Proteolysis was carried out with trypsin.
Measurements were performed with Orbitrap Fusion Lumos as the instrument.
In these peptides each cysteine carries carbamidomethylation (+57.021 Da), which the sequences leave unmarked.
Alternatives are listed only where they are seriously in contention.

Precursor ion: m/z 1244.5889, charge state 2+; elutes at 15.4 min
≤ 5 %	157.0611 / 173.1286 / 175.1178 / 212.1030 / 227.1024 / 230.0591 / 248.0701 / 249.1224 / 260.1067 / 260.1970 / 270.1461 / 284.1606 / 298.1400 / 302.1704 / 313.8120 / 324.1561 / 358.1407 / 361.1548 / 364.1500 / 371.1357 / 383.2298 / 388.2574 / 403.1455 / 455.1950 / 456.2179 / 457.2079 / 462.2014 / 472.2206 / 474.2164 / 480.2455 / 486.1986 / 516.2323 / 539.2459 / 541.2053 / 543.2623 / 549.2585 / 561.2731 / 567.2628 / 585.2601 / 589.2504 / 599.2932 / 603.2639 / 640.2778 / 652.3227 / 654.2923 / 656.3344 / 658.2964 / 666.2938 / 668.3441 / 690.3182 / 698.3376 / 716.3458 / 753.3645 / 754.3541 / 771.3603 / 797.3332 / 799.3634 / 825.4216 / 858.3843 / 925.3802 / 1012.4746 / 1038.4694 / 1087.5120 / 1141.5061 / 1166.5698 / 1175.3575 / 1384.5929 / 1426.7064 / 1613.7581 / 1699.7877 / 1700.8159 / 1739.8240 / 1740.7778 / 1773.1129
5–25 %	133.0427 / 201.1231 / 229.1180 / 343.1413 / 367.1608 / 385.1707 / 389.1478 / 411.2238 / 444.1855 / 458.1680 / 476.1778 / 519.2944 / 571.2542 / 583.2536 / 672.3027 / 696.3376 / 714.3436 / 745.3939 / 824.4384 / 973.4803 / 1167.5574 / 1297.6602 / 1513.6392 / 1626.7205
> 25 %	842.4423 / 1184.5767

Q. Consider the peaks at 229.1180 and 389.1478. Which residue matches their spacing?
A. Delta = 160.0298; match: cysteine (C) with carbamidomethylation (residue mass 160.0306).

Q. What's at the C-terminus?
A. K, lysine.

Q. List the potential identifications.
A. DLCSITVSGEEIPNMPPEMQLK
How sure: 0.99

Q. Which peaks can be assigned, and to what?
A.
mz,ion
260.20,y2
388.26,y3
519.29,y4
745.39,y6
842.44,y7
973.48,y8
1087.51,y9
1184.58,y10
1297.66,y11
1426.71,y12
1699.79,y15
229.12,b2
389.15,b3
476.18,b4
690.32,b6
824.44,y7-H2O
825.42,y7-NH3
1166.57,y10-H2O
1167.56,y10-NH3
371.14,b3-H2O
458.17,b4-H2O
571.25,b5-H2O
672.30,b6-H2O
771.36,b7-H2O
201.12,a2
361.15,a3
212.10,int PN
227.10,int PE
230.06,int CS-H2O
248.07,int CS
260.11,int MQ
284.16,int SIT-H2O
302.17,int SIT
324.16,int PPE
343.14,int PNM
358.14,int PEM
403.15,int SGEE
455.20,int MPPE
462.20,int CSIT
486.20,int PEMQ
583.25,int PPEMQ
666.29,int PNMPPE
696.34,int PPEMQL
133.04,C(cam) immonium

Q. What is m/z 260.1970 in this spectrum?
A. Ion: y2. m/z: 260.1970. Corresponds to the last 2 residues (LK), charge 1+.

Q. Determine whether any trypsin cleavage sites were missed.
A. Missed cleavages: none.

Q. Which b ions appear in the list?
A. b2, b3, b4 and b6.